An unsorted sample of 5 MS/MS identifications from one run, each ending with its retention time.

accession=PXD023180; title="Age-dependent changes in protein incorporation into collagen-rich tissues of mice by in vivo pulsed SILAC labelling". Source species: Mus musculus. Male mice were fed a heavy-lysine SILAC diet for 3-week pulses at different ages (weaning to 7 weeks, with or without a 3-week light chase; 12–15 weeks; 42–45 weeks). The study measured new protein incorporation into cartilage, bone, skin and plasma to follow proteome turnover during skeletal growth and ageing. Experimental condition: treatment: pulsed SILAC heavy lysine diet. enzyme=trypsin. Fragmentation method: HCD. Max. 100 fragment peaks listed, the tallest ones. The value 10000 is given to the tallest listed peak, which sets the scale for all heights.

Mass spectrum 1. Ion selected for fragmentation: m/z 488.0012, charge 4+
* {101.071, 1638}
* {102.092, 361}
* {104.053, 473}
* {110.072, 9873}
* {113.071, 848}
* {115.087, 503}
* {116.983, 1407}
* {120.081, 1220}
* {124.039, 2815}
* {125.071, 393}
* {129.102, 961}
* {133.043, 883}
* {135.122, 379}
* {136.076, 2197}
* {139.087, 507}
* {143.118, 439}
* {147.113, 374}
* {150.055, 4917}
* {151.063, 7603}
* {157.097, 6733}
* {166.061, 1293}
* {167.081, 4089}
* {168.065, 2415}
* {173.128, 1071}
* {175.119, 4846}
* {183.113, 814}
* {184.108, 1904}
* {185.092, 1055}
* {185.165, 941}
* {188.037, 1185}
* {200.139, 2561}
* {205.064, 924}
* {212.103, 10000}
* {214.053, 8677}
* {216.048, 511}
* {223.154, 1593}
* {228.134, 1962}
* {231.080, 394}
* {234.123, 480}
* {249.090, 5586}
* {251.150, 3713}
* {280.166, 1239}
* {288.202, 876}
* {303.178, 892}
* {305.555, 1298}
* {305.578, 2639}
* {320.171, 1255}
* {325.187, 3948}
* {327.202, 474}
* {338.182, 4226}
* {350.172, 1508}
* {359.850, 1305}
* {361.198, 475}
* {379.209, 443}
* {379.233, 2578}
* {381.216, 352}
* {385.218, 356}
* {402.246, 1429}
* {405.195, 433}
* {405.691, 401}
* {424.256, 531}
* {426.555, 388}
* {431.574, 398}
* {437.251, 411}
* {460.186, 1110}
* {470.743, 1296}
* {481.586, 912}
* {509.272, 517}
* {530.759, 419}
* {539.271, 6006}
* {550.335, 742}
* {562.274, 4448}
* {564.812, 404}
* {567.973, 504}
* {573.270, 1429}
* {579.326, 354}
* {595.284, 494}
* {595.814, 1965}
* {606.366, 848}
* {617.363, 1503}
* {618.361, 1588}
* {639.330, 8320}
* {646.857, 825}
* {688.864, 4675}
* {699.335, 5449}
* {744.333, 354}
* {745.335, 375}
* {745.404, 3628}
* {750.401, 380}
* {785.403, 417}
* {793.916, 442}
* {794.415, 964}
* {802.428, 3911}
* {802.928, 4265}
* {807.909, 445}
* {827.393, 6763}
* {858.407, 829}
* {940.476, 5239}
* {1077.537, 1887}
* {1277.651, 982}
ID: TM[Oxidation]PNLVSLHLQHC[Carbamidomethyl]NIR [very strong]
Annotation: imm(Q) 101.071; imm(M) 104.053; imm(H) 110.072; imm(C(cam)) 133.043; y1 175.119; internal PN-CO 184.108; b2-CH4SO 185.092; internal NL-CO 200.139; internal PN 212.103; internal LH-CO 223.154; internal NL 228.134; b2-H2O 231.080; b2 249.090; internal LH 251.150; y2 288.202; internal SLH-H2O 320.171; internal PNL 325.187; internal NLV 327.202; internal SLH 338.182; y5²⁺ 350.172; y8³⁺ 359.850; internal HLQ 379.209; y3-NH3 385.218; y3 402.246; y6-NH3²⁺ 405.691; internal PNLV 424.256; y10³⁺ 426.555; internal VSLH 437.251; b4 460.186; y7²⁺ 470.743; b5-CH4SO 509.272; y8-NH3²⁺ 530.759; y8²⁺ 539.271; y4 562.274; b5 573.270; y9²⁺ 595.814; y10²⁺ 639.330; y11²⁺ 688.864; y5 699.335; y12²⁺ 745.404; y13-NH3²⁺ 793.916; y13²⁺ 802.428; y13²⁺ isotope 802.928; y6 827.393; y7 940.476; y8 1077.537; y10 1277.651
Retention time: 35.4 min

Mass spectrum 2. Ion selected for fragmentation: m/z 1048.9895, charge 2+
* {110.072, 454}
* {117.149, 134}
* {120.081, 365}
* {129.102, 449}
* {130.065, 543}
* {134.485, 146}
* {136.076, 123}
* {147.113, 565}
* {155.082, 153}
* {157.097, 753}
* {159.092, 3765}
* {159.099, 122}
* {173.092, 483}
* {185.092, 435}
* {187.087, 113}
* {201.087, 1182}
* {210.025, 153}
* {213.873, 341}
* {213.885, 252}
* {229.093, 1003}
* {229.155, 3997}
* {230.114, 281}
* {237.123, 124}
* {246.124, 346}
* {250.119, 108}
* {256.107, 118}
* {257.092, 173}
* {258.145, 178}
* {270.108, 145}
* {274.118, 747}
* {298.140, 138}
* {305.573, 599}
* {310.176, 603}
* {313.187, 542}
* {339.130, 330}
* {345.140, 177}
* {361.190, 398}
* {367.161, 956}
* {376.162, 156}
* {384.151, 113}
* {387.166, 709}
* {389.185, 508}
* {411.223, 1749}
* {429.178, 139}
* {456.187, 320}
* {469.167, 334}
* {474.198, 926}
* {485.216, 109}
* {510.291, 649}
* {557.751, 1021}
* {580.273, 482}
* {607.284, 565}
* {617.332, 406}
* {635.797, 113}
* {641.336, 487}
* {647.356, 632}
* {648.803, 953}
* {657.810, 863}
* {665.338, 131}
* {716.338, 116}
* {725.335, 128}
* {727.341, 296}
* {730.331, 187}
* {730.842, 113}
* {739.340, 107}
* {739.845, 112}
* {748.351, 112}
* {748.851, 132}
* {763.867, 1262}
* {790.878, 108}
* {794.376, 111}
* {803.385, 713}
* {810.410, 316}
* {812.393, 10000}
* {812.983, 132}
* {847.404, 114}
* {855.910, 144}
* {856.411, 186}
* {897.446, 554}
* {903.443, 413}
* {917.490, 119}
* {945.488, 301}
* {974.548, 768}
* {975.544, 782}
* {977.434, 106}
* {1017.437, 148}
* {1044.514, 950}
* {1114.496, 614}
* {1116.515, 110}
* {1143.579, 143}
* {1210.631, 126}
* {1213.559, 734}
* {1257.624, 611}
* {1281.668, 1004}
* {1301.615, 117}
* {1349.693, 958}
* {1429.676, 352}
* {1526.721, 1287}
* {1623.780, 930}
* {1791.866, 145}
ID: AEWSPPGDNVFSYHVTYK [very strong]
Annotation: imm(H) 110.072; imm(F) 120.081; y1-H2O 129.102; imm(Y) 136.076; y1 147.113; internal PG 155.082; internal SP-CO 157.097; imm(W) 159.092; a2 173.092; internal SP 185.092; b2 201.087; internal WS-CO 246.124; internal WS-H2O 256.107; internal PGD 270.108; internal WS 274.118; y2 310.176; internal NVF 361.190; internal PPGD 367.161; internal PGDN 384.151; b3 387.166; y3 411.223; b4-H2O 456.187; b4 474.198; y4 510.291; internal PPGDNV 580.273; y5 647.356; y13²⁺ 763.867; y14-H2O²⁺ 803.385; y6 810.410; y14²⁺ 812.393; y15-NH3²⁺ 847.404; y15²⁺ 855.910; y15²⁺ isotope 856.411; y7 897.446; y8 1044.514; y9 1143.579; y10 1257.624; y12 1429.676; y13 1526.721; y14 1623.780
Retention time: 48.5 min

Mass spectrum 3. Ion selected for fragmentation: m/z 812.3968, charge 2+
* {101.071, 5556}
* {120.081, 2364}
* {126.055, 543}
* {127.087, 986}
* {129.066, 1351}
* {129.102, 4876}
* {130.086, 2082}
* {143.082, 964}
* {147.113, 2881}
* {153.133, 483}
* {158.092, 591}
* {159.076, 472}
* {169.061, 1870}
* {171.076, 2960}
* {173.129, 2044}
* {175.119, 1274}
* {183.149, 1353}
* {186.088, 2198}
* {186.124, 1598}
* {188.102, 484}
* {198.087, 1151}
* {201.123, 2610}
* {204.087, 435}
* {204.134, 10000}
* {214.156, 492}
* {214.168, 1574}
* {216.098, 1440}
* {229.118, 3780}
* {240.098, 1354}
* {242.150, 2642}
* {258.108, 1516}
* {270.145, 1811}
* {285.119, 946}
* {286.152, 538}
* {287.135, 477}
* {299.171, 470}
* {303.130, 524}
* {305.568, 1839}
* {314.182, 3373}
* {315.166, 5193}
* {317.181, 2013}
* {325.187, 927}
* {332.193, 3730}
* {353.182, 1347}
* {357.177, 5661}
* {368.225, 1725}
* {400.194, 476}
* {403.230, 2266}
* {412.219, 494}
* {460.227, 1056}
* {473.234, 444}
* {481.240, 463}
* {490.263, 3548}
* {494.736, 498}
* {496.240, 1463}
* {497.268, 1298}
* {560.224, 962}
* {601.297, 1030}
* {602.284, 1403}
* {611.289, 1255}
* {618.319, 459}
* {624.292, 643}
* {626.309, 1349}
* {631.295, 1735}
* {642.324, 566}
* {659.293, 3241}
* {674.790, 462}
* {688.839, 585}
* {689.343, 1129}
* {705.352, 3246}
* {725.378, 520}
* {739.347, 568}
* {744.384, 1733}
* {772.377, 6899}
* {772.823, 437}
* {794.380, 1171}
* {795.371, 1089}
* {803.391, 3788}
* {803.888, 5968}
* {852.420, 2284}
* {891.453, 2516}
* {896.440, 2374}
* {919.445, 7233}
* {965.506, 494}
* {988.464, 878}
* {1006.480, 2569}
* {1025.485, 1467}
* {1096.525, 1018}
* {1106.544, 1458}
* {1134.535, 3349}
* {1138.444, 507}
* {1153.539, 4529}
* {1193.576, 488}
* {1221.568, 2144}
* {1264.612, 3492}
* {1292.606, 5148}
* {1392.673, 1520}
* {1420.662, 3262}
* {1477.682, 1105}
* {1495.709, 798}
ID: RENC[Carbamidomethyl]VLFSQSAQGK [very strong]
Annotation: imm(Q) 101.071; imm(F) 120.081; y1-H2O 129.102; y1-NH3 130.086; y1 147.113; internal QG-CO 158.092; internal SA 159.076; internal QG 186.088; y2-H2O 186.124; internal SQ-CO 188.102; internal SQ-H2O 198.087; y2 204.134; internal SQ 216.098; internal SQS-H2O 285.119; b2 286.152; internal QSA 287.135; internal SQS 303.130; y3-H2O 314.182; y3-NH3 315.166; y3 332.193; y7²⁺ 353.182; b3 400.194; y4 403.230; b7²⁺ 460.227; y5-NH3 473.234; y5 490.263; b8-H2O²⁺ 494.736; b4 560.224; y6-NH3 601.297; b10-H2O²⁺ 602.284; b10²⁺ 611.289; y6 618.319; a5 631.295; b5 659.293; y7 705.352; b13²⁺ 739.347; a6 744.384; b6 772.377; p-H2O²⁺ 803.391; p-NH3²⁺ 803.888; y8 852.420; a7 891.453; b7 919.445; y9 965.506; b8-H2O 988.464; b8 1006.480; a9 1106.544; b9 1134.535; a10 1193.576; b10 1221.568; a11 1264.612; b11 1292.606; a12 1392.673; b12 1420.662; b13 1477.682
Retention time: 29.2 min

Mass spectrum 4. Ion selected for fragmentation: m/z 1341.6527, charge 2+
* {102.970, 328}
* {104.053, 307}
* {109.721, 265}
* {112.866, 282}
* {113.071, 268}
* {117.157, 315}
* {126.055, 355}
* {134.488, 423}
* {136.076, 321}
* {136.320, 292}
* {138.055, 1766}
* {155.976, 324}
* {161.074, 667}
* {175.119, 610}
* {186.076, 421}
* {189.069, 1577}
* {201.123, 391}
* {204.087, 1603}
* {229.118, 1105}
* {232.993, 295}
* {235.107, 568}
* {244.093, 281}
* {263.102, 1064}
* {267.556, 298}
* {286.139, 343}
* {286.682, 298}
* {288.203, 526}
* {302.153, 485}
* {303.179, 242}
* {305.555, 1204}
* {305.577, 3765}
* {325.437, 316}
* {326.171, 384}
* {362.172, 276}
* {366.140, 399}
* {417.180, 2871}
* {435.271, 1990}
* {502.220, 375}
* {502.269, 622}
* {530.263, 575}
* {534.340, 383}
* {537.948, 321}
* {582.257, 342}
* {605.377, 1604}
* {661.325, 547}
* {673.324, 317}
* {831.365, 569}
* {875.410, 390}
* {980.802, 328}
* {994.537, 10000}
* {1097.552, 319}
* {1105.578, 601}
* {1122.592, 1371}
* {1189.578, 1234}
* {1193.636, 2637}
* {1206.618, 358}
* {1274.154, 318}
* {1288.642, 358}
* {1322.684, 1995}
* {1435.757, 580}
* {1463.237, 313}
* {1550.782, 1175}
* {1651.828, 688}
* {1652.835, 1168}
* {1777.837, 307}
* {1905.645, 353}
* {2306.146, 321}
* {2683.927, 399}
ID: GMLDIGDESLTDLEAQPYEAVFLR [very strong]
Annotation: imm(M) 104.053; imm(Y) 136.076; a2 161.074; y1 175.119; b2 189.069; internal SL 201.123; internal LD 229.118; internal DIG 286.139; y2 288.203; b3 302.153; b4 417.180; y3 435.271; a5 502.269; b5 530.263; y4 534.340; y5 605.377; y8 994.537; y9 1122.592; y10 1193.636; y11 1322.684; y12 1435.757; y13 1550.782; y14 1651.828; y14 isotope 1652.835
Retention time: 76.2 min

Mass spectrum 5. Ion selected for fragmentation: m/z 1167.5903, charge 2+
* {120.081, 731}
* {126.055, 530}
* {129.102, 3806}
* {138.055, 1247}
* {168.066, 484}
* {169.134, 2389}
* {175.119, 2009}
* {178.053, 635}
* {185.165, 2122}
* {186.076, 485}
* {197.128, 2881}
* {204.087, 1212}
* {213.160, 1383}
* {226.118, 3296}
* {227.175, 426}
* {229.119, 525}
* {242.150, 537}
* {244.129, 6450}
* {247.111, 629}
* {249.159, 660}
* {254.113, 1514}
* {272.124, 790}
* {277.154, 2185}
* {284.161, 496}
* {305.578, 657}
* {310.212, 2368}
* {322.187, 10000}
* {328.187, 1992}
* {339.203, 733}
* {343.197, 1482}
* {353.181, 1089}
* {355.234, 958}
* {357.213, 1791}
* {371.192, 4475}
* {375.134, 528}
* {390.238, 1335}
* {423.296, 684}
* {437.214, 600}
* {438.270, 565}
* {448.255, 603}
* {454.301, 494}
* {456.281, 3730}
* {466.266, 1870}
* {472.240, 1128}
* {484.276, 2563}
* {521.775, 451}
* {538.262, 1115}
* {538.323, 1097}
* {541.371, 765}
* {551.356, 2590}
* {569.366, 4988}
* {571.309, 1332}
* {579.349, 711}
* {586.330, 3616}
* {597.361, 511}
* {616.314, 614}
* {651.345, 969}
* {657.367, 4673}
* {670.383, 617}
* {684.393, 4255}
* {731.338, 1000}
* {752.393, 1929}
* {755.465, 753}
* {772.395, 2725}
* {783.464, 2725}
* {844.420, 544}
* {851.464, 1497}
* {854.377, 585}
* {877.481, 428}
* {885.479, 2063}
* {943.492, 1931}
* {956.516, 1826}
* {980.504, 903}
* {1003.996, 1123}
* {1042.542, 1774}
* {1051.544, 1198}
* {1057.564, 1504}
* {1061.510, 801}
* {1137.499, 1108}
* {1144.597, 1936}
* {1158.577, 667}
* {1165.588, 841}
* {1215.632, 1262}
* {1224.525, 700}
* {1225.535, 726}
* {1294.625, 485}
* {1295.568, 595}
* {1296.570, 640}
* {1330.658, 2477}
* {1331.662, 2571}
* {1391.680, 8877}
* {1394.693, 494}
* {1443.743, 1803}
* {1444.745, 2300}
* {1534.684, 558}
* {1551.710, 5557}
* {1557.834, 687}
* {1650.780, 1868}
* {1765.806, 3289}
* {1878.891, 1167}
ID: VIDKIDVC[Carbamidomethyl]PENAEVTLTDFR [very strong]
Annotation: imm(F) 120.081; y1 175.119; a2 185.165; b2 213.160; internal ID 229.119; internal DK 244.129; y2 322.187; b3 328.187; internal IDK 357.213; internal DVC[Carbamidomethyl] 375.134; y3 437.214; b4-H2O 438.270; b4 456.281; internal DKID 472.240; y4 538.262; a5 541.371; b5-H2O 551.356; b5 569.366; y5 651.345; b6 684.393; y6 752.393; a7 755.465; b7 783.464; y7 851.464; b8 943.492; y8 980.504; y17²⁺ 1003.996; y9 1051.544; y18²⁺ 1061.510; p-H2O²⁺ 1158.577; y10 1165.588; y11 1294.625; y12 1391.680; y13-NH3 1534.684; y13 1551.710; y14 1650.780; y15 1765.806; y16 1878.891
Retention time: 52.7 min